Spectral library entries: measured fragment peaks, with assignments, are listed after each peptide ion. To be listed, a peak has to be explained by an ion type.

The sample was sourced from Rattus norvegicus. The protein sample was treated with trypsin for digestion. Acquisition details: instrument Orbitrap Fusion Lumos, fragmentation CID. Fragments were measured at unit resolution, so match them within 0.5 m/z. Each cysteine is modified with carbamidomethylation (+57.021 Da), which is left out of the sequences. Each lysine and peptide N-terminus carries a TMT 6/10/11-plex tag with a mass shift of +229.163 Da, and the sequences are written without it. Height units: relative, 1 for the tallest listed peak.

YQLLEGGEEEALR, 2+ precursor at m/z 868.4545
(393.14 0.26)(b1 or y7-H2O^2) (488.34 0.40)(y4)
(521.23 0.62)(b2) (606.31 0.32)(a3)
(617.33 0.44)(y5 or b3-NH3) (634.39 0.76)(b3)
(746.33 0.37)(y6) (747.39 0.95)(b4)
(859.44 0.95)(parent-H2O^2) (860.36 1.00)(y8)
(876.43 0.69)(b5) (989.47 0.64)(y9)
(1102.61 0.91)(y10) (1119.62 0.58)(b8)
(1215.62 0.69)(y11) (1248.65 0.43)(b9)
(1326.74 0.29)(y12-NH3) (1343.74 0.45)(y12)
(1377.75 0.44)(b10) (1448.75 0.42)(b11)
Reliability: 99%